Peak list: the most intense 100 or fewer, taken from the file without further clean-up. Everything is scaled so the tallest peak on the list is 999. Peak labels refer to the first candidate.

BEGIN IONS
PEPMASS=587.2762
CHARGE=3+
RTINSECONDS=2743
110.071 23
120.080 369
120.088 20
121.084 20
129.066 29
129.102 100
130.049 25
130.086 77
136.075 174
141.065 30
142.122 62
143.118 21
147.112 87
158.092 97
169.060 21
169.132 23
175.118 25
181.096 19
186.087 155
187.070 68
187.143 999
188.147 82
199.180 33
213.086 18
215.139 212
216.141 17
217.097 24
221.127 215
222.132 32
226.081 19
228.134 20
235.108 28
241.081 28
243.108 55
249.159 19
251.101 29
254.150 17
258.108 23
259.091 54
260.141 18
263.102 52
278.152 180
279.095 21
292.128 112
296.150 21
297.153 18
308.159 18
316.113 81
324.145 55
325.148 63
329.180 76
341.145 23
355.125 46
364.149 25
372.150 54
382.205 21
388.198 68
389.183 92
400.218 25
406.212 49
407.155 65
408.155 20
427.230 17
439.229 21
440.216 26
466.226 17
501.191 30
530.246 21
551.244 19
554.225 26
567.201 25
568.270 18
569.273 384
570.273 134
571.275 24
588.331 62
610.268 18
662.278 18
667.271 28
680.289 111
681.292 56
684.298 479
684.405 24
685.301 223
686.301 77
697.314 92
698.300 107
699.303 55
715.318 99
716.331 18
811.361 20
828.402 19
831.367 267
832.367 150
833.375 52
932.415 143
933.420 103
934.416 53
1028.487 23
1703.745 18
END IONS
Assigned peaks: 147.112 = y1, 278.152 = y2, 406.212 = y3, 569.273 = y4, 684.298 = y5, 831.367 = y6, 932.415 = y7, 716.331 = y12++, 215.139 = b2, 329.180 = b3, 400.218 = b4, 715.318 = b7, 828.402 = b8, 129.102 = y1-H2O, 130.086 = y1-NH3, 260.141 = y2-H2O, 388.198 = y3-H2O, 389.183 = y3-NH3, 667.271 = y5-NH3, 382.205 = b4-H2O, 439.229 = b5-H2O, 440.216 = b5-NH3, 568.270 = b6-H2O, 697.314 = b7-H2O, 698.300 = b7-NH3, 187.143 = a2, 129.066 = int. AG, 158.092 = int. NA-CO, 169.060 = int. GE-H2O, 186.087 = int. NA, 187.070 = int. GE, 228.134 = int. IN, 235.108 = int. FD-CO, 241.081 = int. EE-H2O, 243.108 = int. NAG, 251.101 = int. DY-CO, 258.108 = int. AGE, 259.091 = int. EE, 263.102 = int. FD, 279.095 = int. DY, 292.128 = int. YQ, 316.113 = int. GEE, 364.149 = int. TFD, 372.150 = int. NAGE, 407.155 = int. DYQ, 554.225 = int. FDYQ, 120.080 = F immonium, 136.075 = Y immonium, 121.084 = F immonium isotope, 188.147 = a2 isotope, 216.141 = b2 isotope, 408.155 = int. DYQ isotope, 570.273 = y4 isotope, 571.275 = y4 2nd isotope, 685.301 = y5 isotope, 686.301 = y5 2nd isotope, 699.303 = b7-NH3 isotope, 832.367 = y6 isotope, 833.375 = y6 2nd isotope, 933.420 = y7 isotope, 934.416 = y7 2nd isotope
Proposed sequence: TINAGEELTFDYQMK
Conf.: near certain, 99%
Mods: none
Mass error: -3.8 ppm
Protein: Histone-lysine N-methyltransferase SUV39H2 (SUV39H2, Q9H5I1)
Location: 361-375
Species: Homo sapiens
Order not shown by the fragments: T1-I2, G5-E7

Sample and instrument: The biological source of the sample is Homo sapiens. enzyme=trypsin. Fragmentation by HCD.